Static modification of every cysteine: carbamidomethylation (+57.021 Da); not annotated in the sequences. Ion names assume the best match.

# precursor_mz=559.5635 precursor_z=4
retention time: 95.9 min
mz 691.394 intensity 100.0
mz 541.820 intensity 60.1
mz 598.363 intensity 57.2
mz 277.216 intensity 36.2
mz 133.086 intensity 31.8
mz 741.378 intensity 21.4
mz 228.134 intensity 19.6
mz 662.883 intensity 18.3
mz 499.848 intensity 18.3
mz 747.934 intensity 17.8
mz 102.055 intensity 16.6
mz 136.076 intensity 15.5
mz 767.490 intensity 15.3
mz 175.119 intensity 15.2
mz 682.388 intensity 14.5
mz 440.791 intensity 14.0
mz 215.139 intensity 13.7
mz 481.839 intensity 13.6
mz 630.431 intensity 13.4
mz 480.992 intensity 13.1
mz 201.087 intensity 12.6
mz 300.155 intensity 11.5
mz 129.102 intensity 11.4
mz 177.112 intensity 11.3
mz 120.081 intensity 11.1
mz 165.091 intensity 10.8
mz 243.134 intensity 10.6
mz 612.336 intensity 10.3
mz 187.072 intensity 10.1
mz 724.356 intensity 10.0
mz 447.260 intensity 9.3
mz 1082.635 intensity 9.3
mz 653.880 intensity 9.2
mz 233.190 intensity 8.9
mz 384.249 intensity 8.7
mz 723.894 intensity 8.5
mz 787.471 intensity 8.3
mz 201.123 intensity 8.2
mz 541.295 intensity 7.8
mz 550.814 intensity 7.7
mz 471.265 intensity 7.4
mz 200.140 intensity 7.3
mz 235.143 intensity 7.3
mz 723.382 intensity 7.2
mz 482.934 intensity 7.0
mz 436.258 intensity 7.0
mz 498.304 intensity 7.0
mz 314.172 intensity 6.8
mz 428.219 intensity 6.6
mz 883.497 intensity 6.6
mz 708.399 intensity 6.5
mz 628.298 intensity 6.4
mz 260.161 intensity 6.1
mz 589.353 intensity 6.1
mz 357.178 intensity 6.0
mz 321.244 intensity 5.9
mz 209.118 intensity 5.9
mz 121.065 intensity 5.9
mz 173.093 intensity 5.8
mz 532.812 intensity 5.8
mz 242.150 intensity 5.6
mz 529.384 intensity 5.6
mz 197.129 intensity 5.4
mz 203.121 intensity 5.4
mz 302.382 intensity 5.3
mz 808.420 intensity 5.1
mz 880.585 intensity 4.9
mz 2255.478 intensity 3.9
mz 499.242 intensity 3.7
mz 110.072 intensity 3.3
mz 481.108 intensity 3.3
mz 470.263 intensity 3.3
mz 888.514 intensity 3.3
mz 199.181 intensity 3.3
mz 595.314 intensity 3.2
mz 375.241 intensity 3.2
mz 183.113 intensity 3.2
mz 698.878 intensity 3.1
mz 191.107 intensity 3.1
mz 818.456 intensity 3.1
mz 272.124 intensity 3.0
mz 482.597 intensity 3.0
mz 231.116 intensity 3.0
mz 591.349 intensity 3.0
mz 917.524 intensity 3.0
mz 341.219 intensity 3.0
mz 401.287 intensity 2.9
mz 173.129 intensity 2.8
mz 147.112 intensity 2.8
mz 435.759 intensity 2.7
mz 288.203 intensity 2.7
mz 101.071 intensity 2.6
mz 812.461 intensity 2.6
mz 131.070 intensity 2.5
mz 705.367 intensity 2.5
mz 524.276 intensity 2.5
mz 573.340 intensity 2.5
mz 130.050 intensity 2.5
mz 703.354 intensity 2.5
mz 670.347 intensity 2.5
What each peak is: 175.119: y1 | 288.203: y2 | 401.287: y3 | 529.384: y4 | 630.431: y5 | 767.490: y6 | 384.249: y6++ | 440.791: y7++ | 498.304: y8++ | 1082.635: y9 | 541.820: y9++ | 598.363: y10++ | 662.883: y11++ | 691.394: y12++ | 747.934: y13++ | 812.461: y14++ | 883.497: y16++ | 228.134: b2 | 341.219: b3 | 470.263: b4 | 541.295: b5 | 612.336: b6 | 741.378: b7 | 375.241: y6-H2O++ | 532.812: y9-H2O++ | 589.353: y10-H2O++ | 653.880: y11-H2O++ | 682.388: y12-H2O++ | 524.276: b5-NH3 | 595.314: b6-NH3 | 724.356: b7-NH3 | 200.140: a2 | 173.093: int(EA-CO) | 173.129: int(IS-CO) | 183.113: int(IS-H2O) | 187.072: int(GE) | 201.087: int(EA) | 201.123: int(IS) | 215.139: int(LE-CO) | 243.134: int(LE) | 272.124: int(EAA) | 300.155: int(ELG) | 314.172: int(LEA) | 357.178: int(NLE) | 102.055: Imm-E | 110.072: Imm-H
Candidate sequences:
* INLEAAELGEISDIHTKLLR: very strong
Elemental formula: C98H167N27O32; Calculated mass: 2234.2270 Da; Intensity explained: 61%; Protein match: Serine/threonine-protein kinase TBK1 (TBK1, Q9UHD2); Protein's organism: Homo sapiens; Measured neutral mass: 2234.225 Da; Residues whose order the peaks leave open: I1-N2

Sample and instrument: Biological source: Homo sapiens. The sample: material: cultured breast cancer cells. Digestion: trypsin. For these spectra the fragmentation method was HCD.